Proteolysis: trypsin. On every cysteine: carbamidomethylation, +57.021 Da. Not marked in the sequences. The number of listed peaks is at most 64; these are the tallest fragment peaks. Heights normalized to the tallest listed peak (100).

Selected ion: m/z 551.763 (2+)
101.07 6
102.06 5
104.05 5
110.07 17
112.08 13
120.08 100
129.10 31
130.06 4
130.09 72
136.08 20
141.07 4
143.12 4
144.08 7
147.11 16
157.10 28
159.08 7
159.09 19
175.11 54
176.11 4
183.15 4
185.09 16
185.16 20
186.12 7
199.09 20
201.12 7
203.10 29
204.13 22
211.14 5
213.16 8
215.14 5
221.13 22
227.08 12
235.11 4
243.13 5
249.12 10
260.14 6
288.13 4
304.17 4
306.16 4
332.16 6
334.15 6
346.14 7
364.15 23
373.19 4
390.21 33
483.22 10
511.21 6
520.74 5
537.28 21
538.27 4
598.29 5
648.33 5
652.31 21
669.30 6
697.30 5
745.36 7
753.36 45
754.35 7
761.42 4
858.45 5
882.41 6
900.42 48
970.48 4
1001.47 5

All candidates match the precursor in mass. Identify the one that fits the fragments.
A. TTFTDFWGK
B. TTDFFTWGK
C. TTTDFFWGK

A. Matched b and y ions: 9 for A, 6 for B and 7 for C.

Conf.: 99%
What each peak is:
ion	m/z
imm(F)	120.08
y1-NH3	130.09
a2	175.11
y7	900.42
y6	753.36
y3	390.21
y1-H2O	129.10
b2	203.10
internal FTD	364.15
y2	204.13
internal TF-CO	221.13
y5	652.31
y4	537.28
imm(W)	159.09
b2-H2O	185.09
y1	147.11
internal TF	249.12
y2-H2O	186.12
internal FTD-H2O	346.14
y7-H2O	882.41
b3-H2O	332.16
internal FW	334.15
y8	1001.47
y3-NH3	373.19
internal FW-CO	306.16